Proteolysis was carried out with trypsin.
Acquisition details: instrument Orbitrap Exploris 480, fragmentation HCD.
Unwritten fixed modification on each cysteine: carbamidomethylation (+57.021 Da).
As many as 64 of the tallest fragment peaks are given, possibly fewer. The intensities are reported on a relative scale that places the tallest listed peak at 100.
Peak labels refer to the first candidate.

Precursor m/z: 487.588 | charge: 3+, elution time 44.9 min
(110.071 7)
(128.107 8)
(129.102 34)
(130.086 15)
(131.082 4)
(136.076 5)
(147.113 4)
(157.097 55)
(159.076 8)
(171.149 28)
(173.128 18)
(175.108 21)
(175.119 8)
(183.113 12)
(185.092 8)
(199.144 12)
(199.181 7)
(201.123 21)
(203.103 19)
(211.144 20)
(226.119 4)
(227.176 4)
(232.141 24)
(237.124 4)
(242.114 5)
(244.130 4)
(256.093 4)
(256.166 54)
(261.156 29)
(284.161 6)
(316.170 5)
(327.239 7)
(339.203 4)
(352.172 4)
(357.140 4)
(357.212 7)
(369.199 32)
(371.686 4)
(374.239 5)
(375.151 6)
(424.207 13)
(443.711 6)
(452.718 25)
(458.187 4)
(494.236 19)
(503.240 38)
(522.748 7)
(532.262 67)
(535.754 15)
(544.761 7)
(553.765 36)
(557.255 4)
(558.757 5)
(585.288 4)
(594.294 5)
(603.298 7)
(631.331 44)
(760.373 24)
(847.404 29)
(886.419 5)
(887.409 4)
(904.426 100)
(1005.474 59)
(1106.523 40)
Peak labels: 110.071 immonium H; 129.102 a2; 131.082 internal TG-CO; 136.076 immonium Y; 157.097 b2; 159.076 internal TG; 171.149 internal VV-CO; 173.128 internal VT-CO; 175.108 internal TT-CO; 175.119 y1; 183.113 internal VT-H2O; 185.092 internal TT-H2O; 199.144 internal VV; 201.123 internal VT; 203.103 internal TT; 232.141 y2; 256.166 b3; 316.170 y5(2+); 352.172 y3-NH3; 357.212 internal GVVT; 369.199 y3; 371.686 y6-H2O(2+); 375.151 internal TGSE; 424.207 y7(2+); 443.711 y8-H2O(2+); 452.718 y8(2+); 494.236 y9-H2O(2+); 503.240 y9(2+); 532.262 y4; 544.761 y10-H2O(2+); 553.765 y10(2+); 594.294 y11-H2O(2+); 603.298 y11(2+); 631.331 y5; 760.373 y6; 847.404 y7; 886.419 y8-H2O; 904.426 y8; 1005.474 y9; 1106.523 y10
Best candidate: VGVVTTGSEVYHGR 99%
Molecular formula: C63H101N19O21
Intensity explained: 84%
Backbone bonds with an ion: 12 of 13
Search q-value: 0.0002